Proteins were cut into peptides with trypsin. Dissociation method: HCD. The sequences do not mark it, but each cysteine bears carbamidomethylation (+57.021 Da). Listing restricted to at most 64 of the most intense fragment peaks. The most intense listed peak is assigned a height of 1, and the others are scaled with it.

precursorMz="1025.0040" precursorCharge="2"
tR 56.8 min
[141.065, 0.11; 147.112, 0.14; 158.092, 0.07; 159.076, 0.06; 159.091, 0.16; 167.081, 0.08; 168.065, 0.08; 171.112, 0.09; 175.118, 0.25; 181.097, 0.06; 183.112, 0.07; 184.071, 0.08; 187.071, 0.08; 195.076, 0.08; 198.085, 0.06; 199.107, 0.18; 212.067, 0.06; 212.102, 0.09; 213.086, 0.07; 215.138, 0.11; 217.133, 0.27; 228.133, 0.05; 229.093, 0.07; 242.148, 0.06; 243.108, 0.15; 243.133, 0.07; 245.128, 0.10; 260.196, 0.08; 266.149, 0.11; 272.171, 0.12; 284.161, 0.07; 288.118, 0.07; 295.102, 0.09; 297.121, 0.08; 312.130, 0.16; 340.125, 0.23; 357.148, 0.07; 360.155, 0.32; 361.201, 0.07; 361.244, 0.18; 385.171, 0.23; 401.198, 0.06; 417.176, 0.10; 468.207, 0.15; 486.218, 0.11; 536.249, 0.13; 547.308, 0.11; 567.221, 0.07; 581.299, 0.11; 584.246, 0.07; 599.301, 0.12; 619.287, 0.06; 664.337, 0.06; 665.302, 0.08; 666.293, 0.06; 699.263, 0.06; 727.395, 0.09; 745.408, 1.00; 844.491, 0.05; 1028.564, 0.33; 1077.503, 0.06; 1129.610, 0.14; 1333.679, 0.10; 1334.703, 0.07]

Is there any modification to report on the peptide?
No, nothing to report.

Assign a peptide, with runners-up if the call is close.
AGNNPFDGFTPSVPTGETLK
Est. probability: 0.99
Other contenders: none

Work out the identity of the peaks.
147.112 is y1, 260.196 is y2, 361.244 is y3, 547.308 is y5, 745.408 is y7, 1028.564 is y10, 1129.610 is y11, 243.108 is b3, 357.148 is b4, 727.395 is y7-H2O, 340.125 is b4-NH3, 584.246 is b6-NH3, 699.263 is b7-NH3, 266.149 is internal PSV-H2O, 284.161 is internal PSV, 288.118 is internal TGE, 360.155 is internal PFD, 385.171 is internal PTGE, 417.176 is internal PFDG, 486.218 is internal PTGET, 599.301 is internal PTGETL

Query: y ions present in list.
y1, y2, y3, y5, y7, y10 and y11.

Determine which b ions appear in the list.
b3 and b4.

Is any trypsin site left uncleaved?
Zero.

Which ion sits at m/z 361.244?
m/z: 361.244 | Ion: y3 | Description: the last 3 residues (TLK), charge 1+